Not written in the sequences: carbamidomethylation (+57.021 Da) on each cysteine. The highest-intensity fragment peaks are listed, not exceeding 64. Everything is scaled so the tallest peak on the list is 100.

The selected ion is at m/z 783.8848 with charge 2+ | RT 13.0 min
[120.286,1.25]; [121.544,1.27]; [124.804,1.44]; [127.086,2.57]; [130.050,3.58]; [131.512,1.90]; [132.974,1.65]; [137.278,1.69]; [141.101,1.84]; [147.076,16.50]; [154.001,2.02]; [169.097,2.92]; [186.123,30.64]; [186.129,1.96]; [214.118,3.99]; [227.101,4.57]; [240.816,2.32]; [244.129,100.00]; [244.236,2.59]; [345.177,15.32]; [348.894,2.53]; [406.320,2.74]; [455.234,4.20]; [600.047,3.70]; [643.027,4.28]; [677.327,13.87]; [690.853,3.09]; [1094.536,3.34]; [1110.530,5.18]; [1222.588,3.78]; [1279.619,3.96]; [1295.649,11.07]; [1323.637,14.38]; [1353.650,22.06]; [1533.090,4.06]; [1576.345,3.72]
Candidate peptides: {"NVPSNRPQNSQTPQ": 0.85, "none of these": 0.15}
Modified residues: none
Theoretical neutral mass: 1565.7546 Da
Precursor mass error: +0.3 ppm
Matched intensity: 81%
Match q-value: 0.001
Protein: Protein SNA4 (SNA4, Q07549)
Protein positions: 85-98
Species: Saccharomyces cerevisiae
Marked peaks:
[120.286,1.25] "?"; [121.544,1.27] "?"; [124.804,1.44] "?"; [127.086,2.57] "?"; [130.050,3.58] "y1-NH3"; [131.512,1.90] "?"; [132.974,1.65] "?"; [137.278,1.69] "?"; [141.101,1.84] "?"; [147.076,16.50] "y1"; [154.001,2.02] "?"; [169.097,2.92] "?"; [186.123,30.64] "a2"; [186.129,1.96] "?"; [214.118,3.99] "b2"; [227.101,4.57] "y2-NH3"; [240.816,2.32] "?"; [244.129,100.00] "y2"; [244.236,2.59] "?"; [345.177,15.32] "y3"; [348.894,2.53] "?"; [406.320,2.74] "?"; [455.234,4.20] "int PSNR"; [600.047,3.70] "?"; [643.027,4.28] "?"; [677.327,13.87] "y12^2+"; [690.853,3.09] "?"; [1094.536,3.34] "b10"; [1110.530,5.18] "?"; [1222.588,3.78] "b11"; [1279.619,3.96] "?"; [1295.649,11.07] "a12"; [1323.637,14.38] "b12"; [1353.650,22.06] "y12"; [1533.090,4.06] "?"; [1576.345,3.72] "?"

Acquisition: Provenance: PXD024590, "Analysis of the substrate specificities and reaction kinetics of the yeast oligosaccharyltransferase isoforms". The biological source of the sample is Saccharomyces cerevisiae. Sample details: strain: BY4742 derivative; material: purified oligosaccharyltransferase complex; genotype: OST3 complex only (ost6 deletion, OST3 overexpression, OST4-1D4 tag); extract: tryptic peptides, EndoH deglycosylated. The peptides result from digestion with trypsin. Instrument used: Q Exactive. Fragmentation used: HCD.